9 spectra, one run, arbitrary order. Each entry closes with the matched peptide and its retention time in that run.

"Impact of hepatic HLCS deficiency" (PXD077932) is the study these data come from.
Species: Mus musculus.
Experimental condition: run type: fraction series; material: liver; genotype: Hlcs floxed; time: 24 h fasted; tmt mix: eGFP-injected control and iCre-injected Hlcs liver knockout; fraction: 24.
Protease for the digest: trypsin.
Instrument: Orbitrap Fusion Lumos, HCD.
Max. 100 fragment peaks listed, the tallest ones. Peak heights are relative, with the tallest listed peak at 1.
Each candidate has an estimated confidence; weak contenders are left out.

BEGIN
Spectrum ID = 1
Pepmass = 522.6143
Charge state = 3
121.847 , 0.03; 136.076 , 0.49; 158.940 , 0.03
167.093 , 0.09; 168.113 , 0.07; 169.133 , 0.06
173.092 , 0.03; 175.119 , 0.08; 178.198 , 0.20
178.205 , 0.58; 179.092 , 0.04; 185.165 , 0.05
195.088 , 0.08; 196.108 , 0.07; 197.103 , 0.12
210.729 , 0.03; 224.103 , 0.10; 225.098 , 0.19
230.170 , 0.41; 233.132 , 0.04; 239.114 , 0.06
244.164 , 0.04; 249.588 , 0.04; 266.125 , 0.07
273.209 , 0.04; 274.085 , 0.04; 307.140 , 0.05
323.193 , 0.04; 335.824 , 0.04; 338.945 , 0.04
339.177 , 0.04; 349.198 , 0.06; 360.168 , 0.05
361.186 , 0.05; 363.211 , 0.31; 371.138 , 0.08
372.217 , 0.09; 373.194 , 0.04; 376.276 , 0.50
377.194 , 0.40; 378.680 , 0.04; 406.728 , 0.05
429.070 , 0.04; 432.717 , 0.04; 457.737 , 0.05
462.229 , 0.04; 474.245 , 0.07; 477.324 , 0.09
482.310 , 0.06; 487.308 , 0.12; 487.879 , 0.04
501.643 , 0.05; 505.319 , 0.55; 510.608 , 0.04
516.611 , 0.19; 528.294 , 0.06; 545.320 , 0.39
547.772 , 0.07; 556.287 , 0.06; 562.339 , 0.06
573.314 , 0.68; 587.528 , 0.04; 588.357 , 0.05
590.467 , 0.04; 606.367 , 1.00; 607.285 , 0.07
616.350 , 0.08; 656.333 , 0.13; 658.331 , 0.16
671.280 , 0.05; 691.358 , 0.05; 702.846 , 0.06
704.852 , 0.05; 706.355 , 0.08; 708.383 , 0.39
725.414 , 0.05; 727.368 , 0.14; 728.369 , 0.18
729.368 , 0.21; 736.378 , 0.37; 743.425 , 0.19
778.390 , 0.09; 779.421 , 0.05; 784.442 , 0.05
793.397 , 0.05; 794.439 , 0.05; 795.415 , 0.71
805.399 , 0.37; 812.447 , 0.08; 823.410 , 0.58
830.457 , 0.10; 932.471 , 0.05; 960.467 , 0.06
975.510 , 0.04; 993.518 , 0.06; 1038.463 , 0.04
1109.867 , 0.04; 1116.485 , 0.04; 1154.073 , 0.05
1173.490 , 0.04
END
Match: RGYPVYSHTEK(tmt)
Confidence: 99%
Close rivals: none
Ions assigned: 136.076 (immonium Y), 197.103 (b2-NH3), 225.098 (int. SH), 230.170 (intact tag), 239.114 (int. HT), 349.198 (a3), 360.168 (b3-NH3), 363.211 (y4-H2O++), 372.217 (y4++), 376.276 (y1), 377.194 (b3), 406.728 (y5-H2O++), 474.245 (b4), 487.308 (y2-H2O), 505.319 (y2), 516.611 (precursor-H2O+++), 545.320 (a5), 556.287 (b5-NH3), 573.314 (b5), 588.357 (y3-H2O), 606.367 (y3), 708.383 (a6), 725.414 (y4-H2O), 736.378 (b6), 743.425 (y4), 795.415 (a7), 805.399 (b7-H2O), 812.447 (y5-H2O), 823.410 (b7), 830.457 (y5), 932.471 (a8), 960.467 (b8), 975.510 (y6-H2O), 993.518 (y6)
RT: 24.4 min

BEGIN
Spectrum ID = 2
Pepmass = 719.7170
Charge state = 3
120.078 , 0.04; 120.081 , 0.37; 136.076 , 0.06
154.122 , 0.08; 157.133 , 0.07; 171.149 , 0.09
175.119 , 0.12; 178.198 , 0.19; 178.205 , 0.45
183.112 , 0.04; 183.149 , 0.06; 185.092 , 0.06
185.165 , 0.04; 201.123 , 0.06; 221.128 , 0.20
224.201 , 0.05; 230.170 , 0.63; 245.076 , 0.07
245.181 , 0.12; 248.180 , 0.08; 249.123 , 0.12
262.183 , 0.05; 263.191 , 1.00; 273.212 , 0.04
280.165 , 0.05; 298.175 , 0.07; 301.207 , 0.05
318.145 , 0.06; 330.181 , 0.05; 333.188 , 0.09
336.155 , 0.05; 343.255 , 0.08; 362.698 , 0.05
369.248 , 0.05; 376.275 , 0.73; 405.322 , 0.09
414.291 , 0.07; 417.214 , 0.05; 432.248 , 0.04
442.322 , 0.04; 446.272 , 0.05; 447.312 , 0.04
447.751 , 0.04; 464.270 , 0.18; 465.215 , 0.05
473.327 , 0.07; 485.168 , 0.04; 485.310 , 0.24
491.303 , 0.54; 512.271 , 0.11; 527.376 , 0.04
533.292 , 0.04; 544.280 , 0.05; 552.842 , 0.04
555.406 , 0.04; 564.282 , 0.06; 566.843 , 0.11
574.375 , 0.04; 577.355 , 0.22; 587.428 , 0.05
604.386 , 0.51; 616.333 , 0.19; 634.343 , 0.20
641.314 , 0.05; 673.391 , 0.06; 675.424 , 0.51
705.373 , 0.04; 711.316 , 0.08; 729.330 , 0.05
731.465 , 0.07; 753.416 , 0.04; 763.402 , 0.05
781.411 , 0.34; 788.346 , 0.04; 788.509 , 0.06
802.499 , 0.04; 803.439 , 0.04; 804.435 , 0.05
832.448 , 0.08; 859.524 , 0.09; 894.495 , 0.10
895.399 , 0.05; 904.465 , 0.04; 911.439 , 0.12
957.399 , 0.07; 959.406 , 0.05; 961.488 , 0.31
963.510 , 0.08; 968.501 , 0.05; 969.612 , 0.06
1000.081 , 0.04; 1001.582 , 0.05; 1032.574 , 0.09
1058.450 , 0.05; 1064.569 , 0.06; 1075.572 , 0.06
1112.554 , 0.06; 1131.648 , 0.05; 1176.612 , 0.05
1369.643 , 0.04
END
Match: TFSFVM(ox)PSLVDEIALDK(tmt)
Confidence: 99%
Close rivals: none
Ions assigned: 120.081 (immonium F), 221.128 (a2), 230.170 (intact tag), 249.123 (b2), 280.165 (int. PSL-H2O), 298.175 (int. PSL), 318.145 (b3-H2O), 336.155 (b3), 376.275 (y1), 465.215 (b4-H2O), 491.303 (y2), 512.271 (int. PSLVD), 564.282 (b5-H2O), 604.386 (y3), 641.314 (int. PSLVDE), 675.424 (y4), 711.316 (b6-H2O), 729.330 (b6), 788.509 (y5), 895.399 (b8-H2O), 1032.574 (y7), 1131.648 (y8), 1369.643 (b12)
RT: 74.2 min

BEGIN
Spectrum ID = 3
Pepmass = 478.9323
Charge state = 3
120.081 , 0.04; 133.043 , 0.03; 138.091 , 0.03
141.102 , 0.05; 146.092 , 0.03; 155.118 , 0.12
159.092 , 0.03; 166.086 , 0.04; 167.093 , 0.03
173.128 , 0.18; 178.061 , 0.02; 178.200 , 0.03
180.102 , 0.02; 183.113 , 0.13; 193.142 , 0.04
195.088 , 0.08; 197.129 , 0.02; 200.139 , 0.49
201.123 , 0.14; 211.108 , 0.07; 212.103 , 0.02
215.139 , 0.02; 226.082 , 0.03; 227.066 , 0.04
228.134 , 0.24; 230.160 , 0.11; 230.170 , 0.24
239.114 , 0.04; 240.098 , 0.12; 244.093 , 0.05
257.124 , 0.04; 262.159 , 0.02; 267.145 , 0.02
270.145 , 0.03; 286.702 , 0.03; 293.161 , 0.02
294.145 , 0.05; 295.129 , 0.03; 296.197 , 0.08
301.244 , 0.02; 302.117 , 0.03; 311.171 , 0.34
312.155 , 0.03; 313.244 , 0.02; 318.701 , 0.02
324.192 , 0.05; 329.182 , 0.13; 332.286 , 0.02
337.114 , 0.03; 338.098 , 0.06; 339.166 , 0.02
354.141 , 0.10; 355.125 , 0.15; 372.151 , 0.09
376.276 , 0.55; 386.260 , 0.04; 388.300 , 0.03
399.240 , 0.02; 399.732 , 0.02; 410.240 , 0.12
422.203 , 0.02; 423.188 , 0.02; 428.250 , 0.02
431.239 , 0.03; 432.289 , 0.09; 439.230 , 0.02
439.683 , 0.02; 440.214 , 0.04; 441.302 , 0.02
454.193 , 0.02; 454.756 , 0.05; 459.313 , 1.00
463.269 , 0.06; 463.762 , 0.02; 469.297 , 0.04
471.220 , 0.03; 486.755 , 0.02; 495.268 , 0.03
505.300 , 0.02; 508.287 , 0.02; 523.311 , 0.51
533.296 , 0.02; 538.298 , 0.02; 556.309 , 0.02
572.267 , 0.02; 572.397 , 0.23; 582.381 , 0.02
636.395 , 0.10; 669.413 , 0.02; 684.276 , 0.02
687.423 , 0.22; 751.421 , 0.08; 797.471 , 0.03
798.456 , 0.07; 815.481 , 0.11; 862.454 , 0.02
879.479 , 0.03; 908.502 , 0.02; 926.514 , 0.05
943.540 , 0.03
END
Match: NLTVQQDIM(ox)K(tmt)
Confidence: 99%
Close rivals: none
Ions assigned: 200.139 (a2), 211.108 (b2-NH3), 228.134 (b2), 230.160 (y2-CH4SO++), 230.170 (intact tag), 262.159 (y2++), 286.702 (y3-CH4SO++), 311.171 (b3-H2O), 312.155 (b3-NH3), 318.701 (y3++), 329.182 (b3), 372.151 (int. QQD), 376.276 (y1), 410.240 (b4-H2O), 428.250 (b4), 431.239 (y5-H2O++), 459.313 (y2-CH4SO), 471.220 (int. VQQD), 495.268 (y6-H2O++), 505.300 (y2-H2O), 523.311 (y2), 538.298 (b5-H2O), 556.309 (b5), 572.397 (y3-CH4SO), 636.395 (y3), 687.423 (y4-CH4SO), 751.421 (y4), 815.481 (y5-CH4SO), 862.454 (y5-NH3), 879.479 (y5), 943.540 (y6-CH4SO)
RT: 41.8 min

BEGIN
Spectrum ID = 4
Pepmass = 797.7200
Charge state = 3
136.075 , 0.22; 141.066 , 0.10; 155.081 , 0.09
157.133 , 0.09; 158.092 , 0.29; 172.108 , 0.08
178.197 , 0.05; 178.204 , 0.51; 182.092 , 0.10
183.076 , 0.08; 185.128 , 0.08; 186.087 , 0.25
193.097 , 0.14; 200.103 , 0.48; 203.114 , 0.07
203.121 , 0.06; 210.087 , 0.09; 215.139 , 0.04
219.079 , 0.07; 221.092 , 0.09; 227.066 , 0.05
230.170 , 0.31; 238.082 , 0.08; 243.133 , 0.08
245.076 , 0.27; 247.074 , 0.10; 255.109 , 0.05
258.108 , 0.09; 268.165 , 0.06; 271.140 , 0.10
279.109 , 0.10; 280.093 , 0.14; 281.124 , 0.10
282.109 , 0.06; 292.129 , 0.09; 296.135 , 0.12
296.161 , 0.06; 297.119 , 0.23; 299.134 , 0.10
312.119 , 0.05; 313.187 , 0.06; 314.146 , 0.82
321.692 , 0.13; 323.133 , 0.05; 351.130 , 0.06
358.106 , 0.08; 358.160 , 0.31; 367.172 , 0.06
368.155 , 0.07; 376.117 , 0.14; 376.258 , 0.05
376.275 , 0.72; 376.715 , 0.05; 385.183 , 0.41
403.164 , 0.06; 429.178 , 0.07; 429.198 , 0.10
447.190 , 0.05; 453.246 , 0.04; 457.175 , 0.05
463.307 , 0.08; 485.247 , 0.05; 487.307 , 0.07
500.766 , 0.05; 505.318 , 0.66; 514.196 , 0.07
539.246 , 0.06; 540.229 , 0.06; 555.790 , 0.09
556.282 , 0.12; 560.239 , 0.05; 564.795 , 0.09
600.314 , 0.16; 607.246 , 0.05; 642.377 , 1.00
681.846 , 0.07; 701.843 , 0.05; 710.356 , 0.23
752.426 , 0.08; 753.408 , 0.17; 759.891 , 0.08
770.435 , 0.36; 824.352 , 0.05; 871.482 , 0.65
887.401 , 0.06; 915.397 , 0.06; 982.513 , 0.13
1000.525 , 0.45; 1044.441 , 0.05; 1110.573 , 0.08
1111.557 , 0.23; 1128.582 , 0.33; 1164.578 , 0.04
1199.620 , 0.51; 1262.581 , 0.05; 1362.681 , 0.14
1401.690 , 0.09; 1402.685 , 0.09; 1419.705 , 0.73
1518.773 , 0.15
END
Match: NAQAIEDMVGYAQETQHEK(tmt)
Confidence: 99%
Close rivals: none
Ions assigned: 136.075 (immonium Y), 157.133 (int. AI-CO), 158.092 (a2), 172.108 (int. AQ-CO), 185.128 (int. AI), 186.087 (b2), 193.097 (int. GY-CO), 200.103 (int. AQ), 215.139 (int. IE-CO), 219.079 (int. DM-CO), 221.092 (int. GY), 227.066 (int. ED-H2O), 230.170 (intact tag), 243.133 (int. IE), 245.076 (int. ED), 247.074 (int. DM), 258.108 (int. QE), 271.140 (int. AQA), 292.129 (int. GYA), 296.135 (b3-H2O), 297.119 (b3-NH3), 313.187 (int. QAI), 314.146 (b3), 321.692 (y3++), 358.106 (int. EDM-H2O), 358.160 (int. IED), 367.172 (b4-H2O), 368.155 (b4-NH3), 376.117 (int. EDM), 376.275 (y1), 376.715 (y4-H2O++), 385.183 (b4), 403.164 (int. DMVG), 429.198 (int. AIED), 487.307 (y2-H2O), 500.766 (y6++), 505.318 (y2), 555.790 (y7-H2O++), 556.282 (y7-NH3++), 564.795 (y7++), 600.314 (y8++), 642.377 (y3), 681.846 (y9++), 701.843 (y10-NH3++), 710.356 (y10++), 752.426 (y4-H2O), 753.408 (y4-NH3), 759.891 (y11++), 770.435 (y4), 871.482 (y5), 982.513 (y6-H2O), 1000.525 (y6), 1110.573 (y7-H2O), 1111.557 (y7-NH3), 1128.582 (y7), 1199.620 (y8), 1362.681 (y9), 1401.690 (y10-H2O), 1402.685 (y10-NH3), 1419.705 (y10), 1518.773 (y11)
RT: 58.9 min

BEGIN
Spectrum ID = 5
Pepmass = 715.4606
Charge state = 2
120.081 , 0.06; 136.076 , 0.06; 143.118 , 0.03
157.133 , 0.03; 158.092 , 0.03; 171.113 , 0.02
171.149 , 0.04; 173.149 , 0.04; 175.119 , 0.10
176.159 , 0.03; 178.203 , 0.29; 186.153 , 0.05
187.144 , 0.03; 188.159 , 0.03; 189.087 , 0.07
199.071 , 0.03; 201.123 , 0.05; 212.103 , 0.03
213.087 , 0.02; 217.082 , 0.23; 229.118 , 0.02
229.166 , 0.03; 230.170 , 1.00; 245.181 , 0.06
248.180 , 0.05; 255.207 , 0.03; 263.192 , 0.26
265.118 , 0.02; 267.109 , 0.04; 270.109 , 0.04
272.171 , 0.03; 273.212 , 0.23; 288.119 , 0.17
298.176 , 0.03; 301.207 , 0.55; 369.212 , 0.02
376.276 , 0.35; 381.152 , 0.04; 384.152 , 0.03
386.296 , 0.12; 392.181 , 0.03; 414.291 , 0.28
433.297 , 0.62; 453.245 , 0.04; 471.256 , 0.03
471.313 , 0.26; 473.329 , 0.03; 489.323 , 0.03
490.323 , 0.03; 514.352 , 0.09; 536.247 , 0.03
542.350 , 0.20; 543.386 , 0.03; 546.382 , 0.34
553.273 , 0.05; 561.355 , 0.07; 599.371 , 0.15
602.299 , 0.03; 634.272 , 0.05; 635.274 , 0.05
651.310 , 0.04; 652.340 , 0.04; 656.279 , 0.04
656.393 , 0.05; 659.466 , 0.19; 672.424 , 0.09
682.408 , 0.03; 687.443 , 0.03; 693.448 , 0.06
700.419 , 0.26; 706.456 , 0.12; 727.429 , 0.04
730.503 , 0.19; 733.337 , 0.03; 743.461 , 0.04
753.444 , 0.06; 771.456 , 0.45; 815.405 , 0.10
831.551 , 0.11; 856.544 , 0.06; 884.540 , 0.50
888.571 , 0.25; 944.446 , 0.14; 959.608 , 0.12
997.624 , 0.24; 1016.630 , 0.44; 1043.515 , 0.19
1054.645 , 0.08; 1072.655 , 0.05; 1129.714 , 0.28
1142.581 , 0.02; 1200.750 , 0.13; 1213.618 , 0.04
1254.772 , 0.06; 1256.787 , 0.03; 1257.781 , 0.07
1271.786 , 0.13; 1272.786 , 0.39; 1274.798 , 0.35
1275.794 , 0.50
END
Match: ENK(tmt)VAIIGK(tmt)
Confidence: 98%
Close rivals: none
Ions assigned: 230.170 (intact tag), 376.276 (y1), 433.297 (y2), 546.382 (y3), 659.466 (y4), 672.424 (a4), 682.408 (b4-H2O), 700.419 (b4), 706.456 (precursor-H2O++), 730.503 (y5), 743.461 (a5), 753.444 (b5-H2O), 771.456 (b5), 856.544 (a6), 884.540 (b6), 997.624 (b7), 1054.645 (b8)
RT: 60.2 min

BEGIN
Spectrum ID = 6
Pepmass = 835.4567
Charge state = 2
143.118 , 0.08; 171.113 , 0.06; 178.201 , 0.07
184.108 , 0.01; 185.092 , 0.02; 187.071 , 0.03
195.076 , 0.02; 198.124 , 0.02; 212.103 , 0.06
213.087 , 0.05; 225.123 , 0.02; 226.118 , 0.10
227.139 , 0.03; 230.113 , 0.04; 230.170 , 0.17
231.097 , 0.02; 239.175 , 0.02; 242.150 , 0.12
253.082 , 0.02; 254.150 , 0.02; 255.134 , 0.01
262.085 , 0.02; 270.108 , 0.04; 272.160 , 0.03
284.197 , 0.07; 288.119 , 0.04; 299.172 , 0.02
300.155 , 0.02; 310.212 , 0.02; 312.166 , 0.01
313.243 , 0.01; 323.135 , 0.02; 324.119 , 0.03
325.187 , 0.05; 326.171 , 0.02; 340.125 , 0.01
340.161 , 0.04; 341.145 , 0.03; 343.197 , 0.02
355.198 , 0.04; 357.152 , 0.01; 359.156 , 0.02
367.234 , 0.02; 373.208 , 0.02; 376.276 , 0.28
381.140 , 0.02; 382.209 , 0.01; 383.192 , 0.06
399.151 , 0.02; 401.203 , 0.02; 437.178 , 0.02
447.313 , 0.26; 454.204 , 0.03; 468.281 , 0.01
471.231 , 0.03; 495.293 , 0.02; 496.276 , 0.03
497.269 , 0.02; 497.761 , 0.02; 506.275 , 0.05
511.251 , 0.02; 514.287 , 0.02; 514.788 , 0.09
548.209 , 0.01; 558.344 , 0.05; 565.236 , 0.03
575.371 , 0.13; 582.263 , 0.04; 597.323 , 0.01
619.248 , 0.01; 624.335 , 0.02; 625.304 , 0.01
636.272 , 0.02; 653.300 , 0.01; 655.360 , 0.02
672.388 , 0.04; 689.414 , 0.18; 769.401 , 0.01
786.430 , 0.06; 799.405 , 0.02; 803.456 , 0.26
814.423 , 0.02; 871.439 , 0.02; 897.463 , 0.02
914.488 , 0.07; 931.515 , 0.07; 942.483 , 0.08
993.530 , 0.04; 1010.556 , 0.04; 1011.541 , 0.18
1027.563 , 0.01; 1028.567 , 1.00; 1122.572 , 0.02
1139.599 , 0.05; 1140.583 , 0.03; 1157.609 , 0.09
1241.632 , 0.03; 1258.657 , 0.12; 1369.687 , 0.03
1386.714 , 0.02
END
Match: GLLQTEPQNNQAK(tmt)
Confidence: 99%
Close rivals: none
Ions assigned: 143.118 (a2), 171.113 (b2), 198.124 (int. PQ-CO), 212.103 (int. QT-H2O), 213.087 (int. TE-H2O), 226.118 (int. PQ), 230.113 (int. QT), 230.170 (intact tag), 231.097 (int. TE), 242.150 (int. LQ), 284.197 (b3), 325.187 (int. LQT-H2O), 340.161 (int. PQN), 341.145 (int. QTE-H2O), 343.197 (int. LQT), 357.152 (int. QNN), 359.156 (int. QTE), 376.276 (y1), 447.313 (y2), 454.204 (int. PQNN), 495.293 (b5-H2O), 496.276 (b5-NH3), 506.275 (y7-NH3++), 514.788 (y7++), 558.344 (y3-NH3), 575.371 (y3), 582.263 (int. PQNNQ), 624.335 (b6-H2O), 653.300 (int. PQNNQA), 672.388 (y4-NH3), 689.414 (y4), 786.430 (y5-NH3), 803.456 (y5), 914.488 (y6-NH3), 931.515 (y6), 1011.541 (y7-NH3), 1028.567 (y7), 1139.599 (y8-H2O), 1140.583 (y8-NH3), 1157.609 (y8), 1241.632 (y9-NH3), 1258.657 (y9), 1369.687 (y10-NH3), 1386.714 (y10)
RT: 36.6 min

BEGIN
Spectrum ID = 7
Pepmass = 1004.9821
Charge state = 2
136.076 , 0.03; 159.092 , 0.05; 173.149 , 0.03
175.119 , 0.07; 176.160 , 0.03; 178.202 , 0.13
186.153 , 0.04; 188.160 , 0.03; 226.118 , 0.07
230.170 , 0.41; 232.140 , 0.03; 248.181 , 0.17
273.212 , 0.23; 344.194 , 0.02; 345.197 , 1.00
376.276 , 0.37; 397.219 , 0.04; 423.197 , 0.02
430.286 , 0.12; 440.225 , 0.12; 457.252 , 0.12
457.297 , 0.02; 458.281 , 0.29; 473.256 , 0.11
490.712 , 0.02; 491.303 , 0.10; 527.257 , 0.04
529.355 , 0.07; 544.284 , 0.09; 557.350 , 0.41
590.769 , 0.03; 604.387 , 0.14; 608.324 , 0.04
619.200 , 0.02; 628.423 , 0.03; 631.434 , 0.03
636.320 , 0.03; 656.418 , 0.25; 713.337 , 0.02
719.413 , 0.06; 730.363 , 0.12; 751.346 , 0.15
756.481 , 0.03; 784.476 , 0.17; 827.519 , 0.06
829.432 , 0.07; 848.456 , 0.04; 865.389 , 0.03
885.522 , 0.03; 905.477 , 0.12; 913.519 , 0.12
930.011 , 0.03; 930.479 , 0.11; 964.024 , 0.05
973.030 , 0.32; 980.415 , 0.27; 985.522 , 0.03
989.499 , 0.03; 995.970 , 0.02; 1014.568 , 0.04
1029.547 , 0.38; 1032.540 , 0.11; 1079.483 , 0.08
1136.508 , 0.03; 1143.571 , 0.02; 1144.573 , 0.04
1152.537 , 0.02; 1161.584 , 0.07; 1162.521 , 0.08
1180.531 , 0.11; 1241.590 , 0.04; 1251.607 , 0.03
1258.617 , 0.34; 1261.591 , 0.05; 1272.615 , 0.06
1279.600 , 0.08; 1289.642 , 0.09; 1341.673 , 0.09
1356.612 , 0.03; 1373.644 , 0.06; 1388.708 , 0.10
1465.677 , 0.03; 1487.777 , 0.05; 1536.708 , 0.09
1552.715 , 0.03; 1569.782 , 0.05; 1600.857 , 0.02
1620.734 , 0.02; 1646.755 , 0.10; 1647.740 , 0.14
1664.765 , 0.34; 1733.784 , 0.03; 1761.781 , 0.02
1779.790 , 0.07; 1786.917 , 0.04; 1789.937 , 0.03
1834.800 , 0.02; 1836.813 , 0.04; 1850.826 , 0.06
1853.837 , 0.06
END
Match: (tmt)-N(deam)QYDNDVTVWSPQGR
Confidence: 99%
Close rivals: none
Ions assigned: 136.076 (immonium Y), 159.092 (immonium W), 175.119 (y1), 226.118 (int. PQ), 230.170 (intact tag), 232.140 (y2), 345.197 (b1), 440.225 (y4-NH3), 457.252 (y4), 473.256 (b2), 527.257 (y5-NH3), 544.284 (y5), 608.324 (a3), 636.320 (b3), 713.337 (y6-NH3), 730.363 (y6), 751.346 (b4), 829.432 (y7), 865.389 (b5), 930.479 (y8), 980.415 (b6), 995.970 (precursor-H2O++), 1029.547 (y9), 1079.483 (b7), 1144.573 (y10), 1152.537 (a8), 1162.521 (b8-H2O), 1180.531 (b8), 1241.590 (y11-NH3), 1251.607 (a9), 1258.617 (y11), 1261.591 (b9-H2O), 1279.600 (b9), 1356.612 (y12-NH3), 1373.644 (y12), 1465.677 (b10), 1536.708 (y13), 1552.715 (b11), 1646.755 (y14-H2O), 1647.740 (y14-NH3), 1664.765 (y14)
RT: 56.9 min

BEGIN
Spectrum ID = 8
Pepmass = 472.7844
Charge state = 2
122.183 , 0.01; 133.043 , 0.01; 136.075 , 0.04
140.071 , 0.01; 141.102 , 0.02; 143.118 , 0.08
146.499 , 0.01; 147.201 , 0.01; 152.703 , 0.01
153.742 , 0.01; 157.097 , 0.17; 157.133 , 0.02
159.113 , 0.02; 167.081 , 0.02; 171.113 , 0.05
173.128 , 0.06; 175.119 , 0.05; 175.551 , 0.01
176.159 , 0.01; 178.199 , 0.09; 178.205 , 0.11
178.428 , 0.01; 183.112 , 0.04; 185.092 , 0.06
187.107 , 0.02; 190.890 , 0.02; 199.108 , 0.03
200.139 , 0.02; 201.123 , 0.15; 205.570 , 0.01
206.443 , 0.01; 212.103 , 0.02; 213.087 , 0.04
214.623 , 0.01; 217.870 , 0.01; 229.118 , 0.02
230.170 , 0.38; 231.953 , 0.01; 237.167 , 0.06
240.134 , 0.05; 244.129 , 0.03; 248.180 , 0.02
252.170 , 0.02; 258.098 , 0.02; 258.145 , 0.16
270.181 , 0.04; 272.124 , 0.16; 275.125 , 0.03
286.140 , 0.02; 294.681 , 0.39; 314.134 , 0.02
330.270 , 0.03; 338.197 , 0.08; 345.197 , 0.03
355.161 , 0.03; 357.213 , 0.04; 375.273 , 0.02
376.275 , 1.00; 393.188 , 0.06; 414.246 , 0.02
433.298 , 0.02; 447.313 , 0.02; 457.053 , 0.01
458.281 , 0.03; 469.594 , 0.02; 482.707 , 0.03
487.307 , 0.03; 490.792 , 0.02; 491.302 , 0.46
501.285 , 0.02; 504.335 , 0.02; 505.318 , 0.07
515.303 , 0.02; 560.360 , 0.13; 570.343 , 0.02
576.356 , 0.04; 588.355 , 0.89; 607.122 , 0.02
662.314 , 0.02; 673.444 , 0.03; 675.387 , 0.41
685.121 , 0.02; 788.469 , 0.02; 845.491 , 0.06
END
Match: VGISPDK(tmt)
Confidence: 99%
Close rivals: none
Ions assigned: 143.118 (int. GI-CO), 157.097 (b2), 167.081 (int. SP-H2O), 171.113 (int. GI), 173.128 (int. IS-CO), 183.112 (int. IS-H2O), 185.092 (int. SP), 201.123 (int. IS), 213.087 (int. PD), 230.170 (intact tag), 240.134 (int. GIS-H2O), 252.170 (b3-H2O), 258.145 (int. GIS), 270.181 (b3), 338.197 (y4++), 357.213 (b4), 376.275 (y1), 414.246 (y6-H2O++), 491.302 (y2), 570.343 (y3-H2O), 588.355 (y3), 675.387 (y4), 788.469 (y5), 845.491 (y6)
RT: 29.5 min

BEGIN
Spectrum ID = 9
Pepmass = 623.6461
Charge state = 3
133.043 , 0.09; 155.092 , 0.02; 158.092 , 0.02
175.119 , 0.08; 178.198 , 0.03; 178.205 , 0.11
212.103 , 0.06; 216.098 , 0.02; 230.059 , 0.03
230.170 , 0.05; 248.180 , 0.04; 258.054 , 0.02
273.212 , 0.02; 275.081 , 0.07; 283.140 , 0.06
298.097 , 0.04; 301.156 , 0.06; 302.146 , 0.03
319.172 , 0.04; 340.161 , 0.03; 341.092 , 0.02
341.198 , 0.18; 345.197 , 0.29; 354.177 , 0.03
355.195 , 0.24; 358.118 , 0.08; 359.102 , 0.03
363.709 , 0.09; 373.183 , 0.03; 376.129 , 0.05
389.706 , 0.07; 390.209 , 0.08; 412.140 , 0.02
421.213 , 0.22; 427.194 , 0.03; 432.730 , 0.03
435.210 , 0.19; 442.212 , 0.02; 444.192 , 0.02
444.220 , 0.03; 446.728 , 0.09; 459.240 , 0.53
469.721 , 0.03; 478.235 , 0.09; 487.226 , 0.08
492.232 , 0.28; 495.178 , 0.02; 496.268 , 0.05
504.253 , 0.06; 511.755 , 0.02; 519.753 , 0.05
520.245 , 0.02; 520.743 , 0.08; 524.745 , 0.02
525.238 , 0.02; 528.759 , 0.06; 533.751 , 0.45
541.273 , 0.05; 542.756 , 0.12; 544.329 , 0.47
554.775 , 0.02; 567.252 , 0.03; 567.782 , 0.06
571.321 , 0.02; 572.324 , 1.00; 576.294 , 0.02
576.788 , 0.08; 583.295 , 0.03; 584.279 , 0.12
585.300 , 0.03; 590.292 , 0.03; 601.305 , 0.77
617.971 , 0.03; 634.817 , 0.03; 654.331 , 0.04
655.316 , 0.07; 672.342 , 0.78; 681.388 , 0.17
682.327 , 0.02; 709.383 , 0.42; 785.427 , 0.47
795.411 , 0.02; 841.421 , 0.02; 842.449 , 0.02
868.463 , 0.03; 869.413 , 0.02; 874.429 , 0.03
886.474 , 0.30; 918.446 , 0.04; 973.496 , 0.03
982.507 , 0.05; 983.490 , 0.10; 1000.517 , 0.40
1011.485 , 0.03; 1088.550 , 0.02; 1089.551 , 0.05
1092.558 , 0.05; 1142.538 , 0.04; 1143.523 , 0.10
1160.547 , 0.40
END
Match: (tmt)-N(deam)NIHC(cam)NTIAPNAGSR
Confidence: 98%
Close rivals: none
Ions assigned: 133.043 (immonium C(cam)), 158.092 (y1-NH3), 175.119 (y1), 212.103 (int. PN), 216.098 (int. NT), 230.170 (intact tag), 275.081 (int. C(cam)N), 283.140 (int. APN), 298.097 (int. HC(cam)), 301.156 (y6++), 302.146 (y3-NH3), 319.172 (y3), 340.161 (int. PNAG), 345.197 (b1), 354.177 (int. APNA), 355.195 (b4++), 358.118 (int. C(cam)NT-H2O), 373.183 (y4-NH3), 376.129 (int. C(cam)NT), 390.209 (y4), 412.140 (int. HC(cam)N), 427.194 (int. PNAGS), 435.210 (b5++), 442.212 (b2-NH3), 459.240 (b2), 487.226 (y5-NH3), 492.232 (b6++), 504.253 (y5), 533.751 (b7-H2O++), 542.756 (b7++), 544.329 (a3), 572.324 (b3), 583.295 (y6-H2O), 584.279 (y6-NH3), 590.292 (b8-H2O++), 601.305 (y6), 617.971 (precursor-NH3+++), 634.817 (b9++), 654.331 (y7-H2O), 655.316 (y7-NH3), 672.342 (y7), 681.388 (a4), 709.383 (b4), 785.427 (y8), 841.421 (a5), 868.463 (y9-H2O), 869.413 (b5), 886.474 (y9), 982.507 (y10-H2O), 983.490 (y10-NH3), 1000.517 (y10), 1142.538 (y11-H2O), 1143.523 (y11-NH3), 1160.547 (y11)
RT: 29.8 min